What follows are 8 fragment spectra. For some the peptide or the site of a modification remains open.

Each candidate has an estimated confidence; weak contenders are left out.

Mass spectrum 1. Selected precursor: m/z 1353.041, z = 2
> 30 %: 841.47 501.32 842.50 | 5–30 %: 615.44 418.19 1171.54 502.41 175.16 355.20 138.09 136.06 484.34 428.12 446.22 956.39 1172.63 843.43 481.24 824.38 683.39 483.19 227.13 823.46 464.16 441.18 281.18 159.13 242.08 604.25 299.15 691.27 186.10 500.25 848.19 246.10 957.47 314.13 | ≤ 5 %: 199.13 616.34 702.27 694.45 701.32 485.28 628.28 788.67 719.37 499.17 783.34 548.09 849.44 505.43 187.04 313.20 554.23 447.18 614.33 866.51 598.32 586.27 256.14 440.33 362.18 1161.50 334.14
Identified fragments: no ion series assigned
Leading candidate: not identified

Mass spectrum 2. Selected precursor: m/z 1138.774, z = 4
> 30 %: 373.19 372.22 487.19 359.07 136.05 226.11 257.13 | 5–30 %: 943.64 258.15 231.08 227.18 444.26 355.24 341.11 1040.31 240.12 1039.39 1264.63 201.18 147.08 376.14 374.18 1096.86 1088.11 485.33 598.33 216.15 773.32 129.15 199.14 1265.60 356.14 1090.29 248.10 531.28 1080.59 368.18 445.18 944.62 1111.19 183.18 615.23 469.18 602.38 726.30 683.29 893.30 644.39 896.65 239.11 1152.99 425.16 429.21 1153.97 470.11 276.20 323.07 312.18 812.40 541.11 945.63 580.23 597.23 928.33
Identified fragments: no ion series assigned
Leading candidate: no reliable match

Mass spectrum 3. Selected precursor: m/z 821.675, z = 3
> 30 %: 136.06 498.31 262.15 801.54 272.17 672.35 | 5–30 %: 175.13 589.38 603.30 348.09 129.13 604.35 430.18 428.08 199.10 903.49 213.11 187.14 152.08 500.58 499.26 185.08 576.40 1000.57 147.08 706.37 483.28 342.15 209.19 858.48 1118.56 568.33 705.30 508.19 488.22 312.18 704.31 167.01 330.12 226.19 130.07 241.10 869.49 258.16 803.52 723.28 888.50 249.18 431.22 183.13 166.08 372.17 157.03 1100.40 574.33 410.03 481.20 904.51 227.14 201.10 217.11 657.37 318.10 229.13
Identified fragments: no ion series assigned
Leading candidate: not identified

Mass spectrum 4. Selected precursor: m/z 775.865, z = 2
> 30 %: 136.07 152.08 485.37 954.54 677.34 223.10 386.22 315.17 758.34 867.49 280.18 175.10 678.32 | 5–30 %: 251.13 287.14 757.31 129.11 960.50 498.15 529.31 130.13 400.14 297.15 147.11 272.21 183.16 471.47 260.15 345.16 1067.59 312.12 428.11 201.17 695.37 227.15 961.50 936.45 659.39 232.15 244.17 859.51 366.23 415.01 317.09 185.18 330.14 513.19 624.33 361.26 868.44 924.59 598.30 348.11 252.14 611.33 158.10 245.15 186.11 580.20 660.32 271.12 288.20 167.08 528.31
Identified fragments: y1 +R 175.10, y2 +G 232.15, y5 +PGV 485.37, y7 +SS 659.39, b2 +VT 201.17, b3 +N 315.17, b4 +A 386.22, y1-NH3 158.10, y10-H3PO4 954.54, y11-H3PO4 1067.59, y14-H3PO4^2 677.34, b2-H2O 183.16, b3-H2O 297.15, a3 287.14
Leading candidate: VTNAIS[Phospho]PESSPGVGR
Probability correct: 0.80
Could also be: VTNAISPESS[Phospho]PGVGR 0.15
Positional isomers that this scan does not fully resolve.

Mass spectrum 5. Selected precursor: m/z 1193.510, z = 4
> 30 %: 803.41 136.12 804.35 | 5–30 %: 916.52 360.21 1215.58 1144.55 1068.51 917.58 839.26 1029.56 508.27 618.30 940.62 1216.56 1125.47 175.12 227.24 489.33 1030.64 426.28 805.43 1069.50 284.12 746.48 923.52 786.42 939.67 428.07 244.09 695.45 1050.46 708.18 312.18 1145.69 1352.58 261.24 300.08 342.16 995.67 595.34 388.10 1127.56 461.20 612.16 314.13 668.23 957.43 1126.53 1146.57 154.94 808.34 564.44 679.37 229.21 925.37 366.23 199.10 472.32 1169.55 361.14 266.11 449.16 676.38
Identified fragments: no ion series assigned
Leading candidate: unassigned

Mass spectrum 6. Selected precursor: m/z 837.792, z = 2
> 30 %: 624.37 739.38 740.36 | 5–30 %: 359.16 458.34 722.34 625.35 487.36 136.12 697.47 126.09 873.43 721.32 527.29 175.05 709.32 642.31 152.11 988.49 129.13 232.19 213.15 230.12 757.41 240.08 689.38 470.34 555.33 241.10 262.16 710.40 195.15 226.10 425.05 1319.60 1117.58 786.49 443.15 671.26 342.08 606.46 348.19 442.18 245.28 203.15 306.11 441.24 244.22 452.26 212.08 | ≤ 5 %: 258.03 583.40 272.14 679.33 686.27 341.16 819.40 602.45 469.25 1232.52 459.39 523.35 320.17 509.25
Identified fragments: no ion series assigned
Leading candidate: no confident match

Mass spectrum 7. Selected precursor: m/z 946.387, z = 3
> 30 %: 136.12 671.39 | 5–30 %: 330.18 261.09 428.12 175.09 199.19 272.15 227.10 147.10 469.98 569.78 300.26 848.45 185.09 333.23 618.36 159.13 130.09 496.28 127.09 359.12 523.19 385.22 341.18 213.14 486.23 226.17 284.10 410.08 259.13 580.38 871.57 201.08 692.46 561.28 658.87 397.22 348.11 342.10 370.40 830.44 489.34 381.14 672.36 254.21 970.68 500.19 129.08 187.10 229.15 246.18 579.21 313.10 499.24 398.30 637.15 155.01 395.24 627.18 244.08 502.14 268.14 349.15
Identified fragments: no ion series assigned
Leading candidate: none found

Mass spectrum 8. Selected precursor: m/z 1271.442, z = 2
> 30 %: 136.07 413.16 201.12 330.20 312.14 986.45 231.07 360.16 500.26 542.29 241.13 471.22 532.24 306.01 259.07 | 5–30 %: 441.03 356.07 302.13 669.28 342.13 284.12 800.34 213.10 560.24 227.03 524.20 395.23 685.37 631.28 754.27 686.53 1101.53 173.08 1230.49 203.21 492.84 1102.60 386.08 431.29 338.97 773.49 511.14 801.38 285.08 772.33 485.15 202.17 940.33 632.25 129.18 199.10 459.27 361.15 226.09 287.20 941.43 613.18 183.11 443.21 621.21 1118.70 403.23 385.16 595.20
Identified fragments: no ion series assigned
Leading candidate: no peptide assigned

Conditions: The sample was sourced from Mus musculus. Analysis was carried out on Orbitrap Fusion Lumos. Fragments were measured at unit resolution, so match them within 0.5 m/z.